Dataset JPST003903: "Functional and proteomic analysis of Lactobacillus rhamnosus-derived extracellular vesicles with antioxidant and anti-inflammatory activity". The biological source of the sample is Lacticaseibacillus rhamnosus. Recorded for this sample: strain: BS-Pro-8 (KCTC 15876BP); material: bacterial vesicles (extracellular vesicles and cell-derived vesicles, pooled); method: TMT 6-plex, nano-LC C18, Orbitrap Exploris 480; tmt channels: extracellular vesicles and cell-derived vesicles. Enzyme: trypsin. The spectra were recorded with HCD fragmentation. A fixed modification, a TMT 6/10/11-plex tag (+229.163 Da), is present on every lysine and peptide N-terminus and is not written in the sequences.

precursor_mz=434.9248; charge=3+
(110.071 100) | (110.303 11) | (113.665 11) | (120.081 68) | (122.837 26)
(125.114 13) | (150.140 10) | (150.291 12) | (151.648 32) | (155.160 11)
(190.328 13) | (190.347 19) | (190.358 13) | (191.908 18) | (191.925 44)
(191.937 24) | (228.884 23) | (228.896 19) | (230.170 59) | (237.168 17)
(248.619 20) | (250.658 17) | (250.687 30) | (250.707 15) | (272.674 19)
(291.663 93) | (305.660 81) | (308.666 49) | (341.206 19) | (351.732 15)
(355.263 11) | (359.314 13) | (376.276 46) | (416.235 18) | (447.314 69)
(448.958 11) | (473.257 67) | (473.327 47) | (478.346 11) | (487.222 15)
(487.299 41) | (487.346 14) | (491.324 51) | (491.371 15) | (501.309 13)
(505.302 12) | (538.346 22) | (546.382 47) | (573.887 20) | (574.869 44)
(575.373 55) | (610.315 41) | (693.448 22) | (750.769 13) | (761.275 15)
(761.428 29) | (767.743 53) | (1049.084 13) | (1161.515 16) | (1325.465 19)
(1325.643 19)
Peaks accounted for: 376.28 = y1 | 447.31 = y2 | 546.38 = y3 | 693.45 = y4 | 416.24 = b2 | 473.26 = b3 | 610.32 = b4 | 305.66 = b4 2+ | 110.07 = imm(H) | 120.08 = imm(F) | 230.17 = cleaved tag
Putative IDs:
#1 GEGHFVAK | 99%
Calculated mass: 1301.7498 Da
Precursor mass error: +2.1 ppm
Neutral mass: 1301.753 Da